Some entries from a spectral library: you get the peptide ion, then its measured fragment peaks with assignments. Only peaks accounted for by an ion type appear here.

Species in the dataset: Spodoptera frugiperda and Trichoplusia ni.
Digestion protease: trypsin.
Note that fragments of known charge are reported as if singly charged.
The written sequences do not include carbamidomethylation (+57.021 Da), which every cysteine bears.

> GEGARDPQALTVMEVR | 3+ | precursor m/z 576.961
(159.08 133) = a2+
(173.13 74) = int. TV-CO
(175.12 62) = y1+
(187.07 121) = b2+
(201.12 47) = int. TV
(226.12 41) = int. PQ
(274.19 203) = y2+
(397.68 47) = b8-NH3++
(400.20 53) = int. GARD
(403.23 106) = y3+
(534.27 501) = y4+
(586.26 176) = b6+
(633.34 523) = y5+
(734.39 1000) = y6+
(762.91 61) = y14-H2O++
(763.40 80) = y14-NH3++
(811.37 363) = b8+
(847.47 303) = y7+
(854.41 182) = a9+
(865.38 73) = b9-NH3+
(882.41 700) = b9+
(900.49 86) = y8-H2O+
(918.51 265) = y8+
(995.49 95) = b10+
(1078.53 94) = b11-H2O+
(1542.80 582) = y14+
Estimated probability: 99%

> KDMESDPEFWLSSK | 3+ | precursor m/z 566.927
(120.08 364) = immonium F
(129.10 197) = y1-H2O+
(147.11 78) = y1+
(159.09 190) = immonium W
(227.10 172) = b2-NH3+
(234.15 58) = y2+
(321.18 298) = y3+
(334.16 92) = int. FW
(434.26 351) = y4+
(488.25 83) = y8-H2O++
(497.26 94) = y8++
(504.22 67) = b4+
(620.35 428) = y5+
(688.27 78) = b6-H2O+
(706.27 1000) = b6+
(767.41 680) = y6+
(878.44 72) = y7-H2O+
(896.46 69) = y7+
(932.37 383) = b8+
Estimated probability: 99%